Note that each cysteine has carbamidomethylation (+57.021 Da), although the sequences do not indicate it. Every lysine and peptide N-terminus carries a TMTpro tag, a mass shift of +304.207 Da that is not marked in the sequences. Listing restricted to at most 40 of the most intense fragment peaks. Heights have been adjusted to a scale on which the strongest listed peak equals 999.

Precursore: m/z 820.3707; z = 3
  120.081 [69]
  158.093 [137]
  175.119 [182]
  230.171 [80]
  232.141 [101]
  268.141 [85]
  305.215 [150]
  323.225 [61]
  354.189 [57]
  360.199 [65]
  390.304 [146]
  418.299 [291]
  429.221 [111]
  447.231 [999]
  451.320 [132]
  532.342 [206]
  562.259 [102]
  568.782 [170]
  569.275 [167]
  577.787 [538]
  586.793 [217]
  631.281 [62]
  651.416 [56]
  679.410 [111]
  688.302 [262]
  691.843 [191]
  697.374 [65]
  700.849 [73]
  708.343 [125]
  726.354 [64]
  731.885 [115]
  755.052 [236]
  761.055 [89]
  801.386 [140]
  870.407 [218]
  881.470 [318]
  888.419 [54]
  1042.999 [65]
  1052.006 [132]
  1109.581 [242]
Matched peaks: 175.119 y1+ | 232.141 y2+ | 360.199 y3+ | 447.231 y4+ | 562.259 y5+ | 418.299 b1+ | 532.342 b2+ | 679.410 b3+ | 158.093 y1-NH3+ | 429.221 y4-H2O+ | 631.281 y6-H3PO4+ | 688.302 y7-H3PO4+ | 801.386 y8-H3PO4+ | 888.419 y9-H3PO4+ | 586.793 y11-H3PO4++ | 700.849 y13-H3PO4++ | 731.885 b10-H3PO4++ | 390.304 a1+ | 651.416 a3+ | 120.081 F immonium | 305.215 intact tag
Peptide matches: {"INFS[Phospho]DLDQRSIGS[Phospho]DSQGR": 0.50, "INFSDLDQRS[Phospho]IGS[Phospho]DSQGR": 0.45}
Source protein: Pericentriolar material 1 protein (Pcm1, Q9R0L6)
Protein positions: 107-124

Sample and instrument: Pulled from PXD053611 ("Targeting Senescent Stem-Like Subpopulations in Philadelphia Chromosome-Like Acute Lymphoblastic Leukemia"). The biological source of the sample is Mus musculus. The study looks for mechanisms of therapeutic escape in CRLF2-rearranged Ph-like acute lymphoblastic leukemia patient-derived xenografts treated in vivo with the JAK inhibitor ruxolitinib. Leukemia cells harvested at five treatment timepoints from two xenograft models were combined in one TMT16 phosphoproteomics pool. The pool was fractionated, and each run is one fraction. Sample details: run type: fraction series; material: leukemia cells from xenograft; health: CRLF2-rearranged Ph-like B-cell acute lymphoblastic leukemia; treatment: ruxolitinib in vivo; extract: TiO2 phosphopeptide enrichment; mixed channels: ruxolitinib 0, 3, 7, 28, 56 days in two xenograft models; fraction: 5. The protease used was trypsin. Instrument and fragmentation method: Q Exactive HF, HCD.